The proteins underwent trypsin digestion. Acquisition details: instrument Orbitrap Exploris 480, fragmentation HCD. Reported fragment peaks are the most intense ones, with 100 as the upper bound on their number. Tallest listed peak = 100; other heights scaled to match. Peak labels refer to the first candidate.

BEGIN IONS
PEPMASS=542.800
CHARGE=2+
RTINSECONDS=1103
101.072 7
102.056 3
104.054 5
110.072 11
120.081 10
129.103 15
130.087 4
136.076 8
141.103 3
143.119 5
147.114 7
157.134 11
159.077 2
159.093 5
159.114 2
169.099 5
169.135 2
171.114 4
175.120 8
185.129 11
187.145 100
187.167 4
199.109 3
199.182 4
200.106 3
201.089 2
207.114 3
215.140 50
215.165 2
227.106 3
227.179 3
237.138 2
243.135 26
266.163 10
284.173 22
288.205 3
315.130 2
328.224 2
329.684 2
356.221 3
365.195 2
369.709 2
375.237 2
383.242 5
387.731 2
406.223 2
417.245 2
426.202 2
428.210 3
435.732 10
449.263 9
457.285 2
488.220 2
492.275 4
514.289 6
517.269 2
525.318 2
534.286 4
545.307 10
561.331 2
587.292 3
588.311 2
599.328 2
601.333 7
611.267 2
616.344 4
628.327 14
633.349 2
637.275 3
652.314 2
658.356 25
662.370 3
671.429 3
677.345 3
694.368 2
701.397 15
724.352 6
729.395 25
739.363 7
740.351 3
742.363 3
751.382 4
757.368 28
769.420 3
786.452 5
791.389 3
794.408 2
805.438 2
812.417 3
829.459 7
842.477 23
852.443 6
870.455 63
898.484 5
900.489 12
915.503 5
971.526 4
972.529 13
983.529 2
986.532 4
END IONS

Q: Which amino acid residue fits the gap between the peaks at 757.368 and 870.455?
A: Gap 113.087: leucine or isoleucine (L/I), residue mass 113.084.

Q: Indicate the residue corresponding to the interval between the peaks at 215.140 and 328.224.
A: A difference of 113.084 is observed; it matches leucine or isoleucine (L/I), residue mass 113.084.

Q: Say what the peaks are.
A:
102.056 → E immonium
104.054 → M immonium
110.072 → H immonium
129.103 → y1-H2O+
130.087 → y1-NH3+
147.114 → y1+
187.145 → a2+
215.140 → b2+
237.138 → int. VH
243.135 → int. LE
266.163 → y2-H2O+
284.173 → y2+
328.224 → b3+
356.221 → int. LLE
383.242 → y3+
435.732 → y7++
488.220 → int. LENM
492.275 → y8++
534.286 → parent-NH3++
628.327 → y5+
739.363 → y6-H2O+
757.368 → y6+
852.443 → y7-H2O+
870.455 → y7+

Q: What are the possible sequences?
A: {"TLLENMVHK": 0.99}

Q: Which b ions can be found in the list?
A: b2 and b3.

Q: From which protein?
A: Polyribonucleotide nucleotidyltransferase (pnp, A0A8S0WH99), residues 300 to 308.

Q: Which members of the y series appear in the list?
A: y1, y2, y3, y5, y6, y7 and y8.

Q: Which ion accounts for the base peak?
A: At m/z 187.145 the ion is a2+, which denotes the first 2 residues (TL), charge 1+, minus CO.